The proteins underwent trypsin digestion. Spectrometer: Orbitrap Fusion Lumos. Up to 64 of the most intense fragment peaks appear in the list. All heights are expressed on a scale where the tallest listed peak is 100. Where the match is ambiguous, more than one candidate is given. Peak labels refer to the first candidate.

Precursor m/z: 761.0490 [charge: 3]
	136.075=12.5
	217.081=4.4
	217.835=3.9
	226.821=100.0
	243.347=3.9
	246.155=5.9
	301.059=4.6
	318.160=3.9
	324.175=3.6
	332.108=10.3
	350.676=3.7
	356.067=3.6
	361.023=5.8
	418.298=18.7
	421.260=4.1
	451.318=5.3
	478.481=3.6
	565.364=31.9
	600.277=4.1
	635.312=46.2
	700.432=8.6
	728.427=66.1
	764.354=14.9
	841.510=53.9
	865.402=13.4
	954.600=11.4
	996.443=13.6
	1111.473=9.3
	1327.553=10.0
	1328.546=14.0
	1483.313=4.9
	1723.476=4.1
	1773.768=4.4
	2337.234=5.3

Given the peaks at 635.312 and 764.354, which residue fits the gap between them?
A difference of 129.042 is observed; it matches glutamate (E), residue mass 129.043.

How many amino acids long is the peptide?
Residue count: 16.

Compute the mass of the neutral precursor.
Using (m/z − 1.00728) × 3, the mass is 2280.125 Da.

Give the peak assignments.
y2 (246.155) | y5 (635.312) | y5^2 (318.160) | y6 (764.354) | y7 (865.402) | y8 (996.443) | y9 (1111.473) | y11 (1327.553) | b1 (418.298) | b2 (565.364) | b3 (728.427) | b4 (841.510) | b5 (954.600) | a3 (700.432) | SE internal (217.081) | SED internal (332.108) | imm. Y (136.075) | y11 isotope (1328.546)

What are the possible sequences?
(tmtpro)-LFYLISEDMTEPYEAR (secure)

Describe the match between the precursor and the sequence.
From the calculated m/z, 761.0509, an error of -2.5 ppm follows.